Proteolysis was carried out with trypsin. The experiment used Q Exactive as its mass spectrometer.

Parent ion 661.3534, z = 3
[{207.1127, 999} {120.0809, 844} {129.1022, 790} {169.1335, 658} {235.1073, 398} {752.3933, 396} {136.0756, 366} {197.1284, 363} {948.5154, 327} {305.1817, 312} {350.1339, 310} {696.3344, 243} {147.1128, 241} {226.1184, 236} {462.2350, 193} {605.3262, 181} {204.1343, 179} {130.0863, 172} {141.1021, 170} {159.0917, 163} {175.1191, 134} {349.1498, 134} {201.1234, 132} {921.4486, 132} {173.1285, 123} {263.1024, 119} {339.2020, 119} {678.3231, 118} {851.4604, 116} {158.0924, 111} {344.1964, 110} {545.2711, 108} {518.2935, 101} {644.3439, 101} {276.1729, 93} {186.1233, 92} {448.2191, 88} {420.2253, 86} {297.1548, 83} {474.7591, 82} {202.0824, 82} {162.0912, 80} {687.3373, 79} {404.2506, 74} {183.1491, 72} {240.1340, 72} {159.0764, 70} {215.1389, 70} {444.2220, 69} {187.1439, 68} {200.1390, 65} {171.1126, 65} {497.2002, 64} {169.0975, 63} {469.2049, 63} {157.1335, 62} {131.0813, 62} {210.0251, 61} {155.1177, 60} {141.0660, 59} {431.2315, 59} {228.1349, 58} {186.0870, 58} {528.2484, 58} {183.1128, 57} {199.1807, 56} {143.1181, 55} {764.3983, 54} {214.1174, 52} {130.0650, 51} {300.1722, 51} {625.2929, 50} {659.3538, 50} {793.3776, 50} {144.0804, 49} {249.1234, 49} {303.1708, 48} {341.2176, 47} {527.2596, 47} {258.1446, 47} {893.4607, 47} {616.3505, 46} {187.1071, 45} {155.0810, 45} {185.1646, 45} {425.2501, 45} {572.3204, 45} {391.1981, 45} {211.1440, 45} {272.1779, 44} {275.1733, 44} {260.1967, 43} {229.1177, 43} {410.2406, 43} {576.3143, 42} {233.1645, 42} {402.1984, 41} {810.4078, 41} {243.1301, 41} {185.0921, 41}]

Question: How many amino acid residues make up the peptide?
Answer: The peptide has 18 residues.

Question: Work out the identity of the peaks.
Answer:
y1 +K 147.1128
y2 +G 204.1343
y3 +T 305.1817
y4 +V 404.2506
y5 +N 518.2935
y6 +S 605.3262
y7 +F 752.3933
y8 +V 851.4604
y9 +P 948.5154
y9++ 474.7591
b2 +SF 235.1073
b3 +D 350.1339
b4 +F 497.2002
b5 +K 625.2929
b6 +A 696.3344
b8 +PQ 921.4486
y1-H2O 129.1022
y1-NH3 130.0863
y2-H2O 186.1233
y2-NH3 187.1071
b6-H2O 678.3231
a2 207.1127
a4 469.2049
int. TG-CO 131.0813
int. TG-H2O 141.0660
int. AP-CO 141.1021
int. TG 159.0764
int. AP 169.0975
int. PV-CO 169.1335
int. VT-CO 173.1285
int. VT-H2O 183.1128
int. IP-CO 183.1491
int. PV 197.1284
int. KA 200.1390
int. VT 201.1234
int. SN 202.0824
int. IP 211.1440
int. NV 214.1174
int. PQ 226.1184
int. VTG-H2O 240.1340
int. VTG 258.1446
int. FD 263.1024
int. FK 276.1729
int. APQ 297.1548
int. PQI 339.2020
int. PVF 344.1964
int. FSN 349.1498
int. DFK 391.1981
int. SNVT 402.1984
int. APQI 410.2406
int. KAPQ 425.2501
int. PVFS 431.2315
int. VFSN 448.2191
int. DFKA 462.2350
int. PVFSN 545.2711
int. PVFSNV 644.3439
Imm-F 120.0809

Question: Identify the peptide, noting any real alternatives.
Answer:
#1 SFDFKAPQIPVFSNVTGK - 99%

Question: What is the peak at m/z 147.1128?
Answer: The peak at m/z 147.1128 is assigned to y1, which represents the last residue (K), charge 1+.

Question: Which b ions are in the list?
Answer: b2, b3, b4, b5, b6 and b8.

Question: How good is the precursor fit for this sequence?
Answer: The calculated value is m/z 661.3509, and the resulting error is +3.8 ppm.

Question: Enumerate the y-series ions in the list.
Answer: y1, y2, y3, y4, y5, y6, y7, y8 and y9.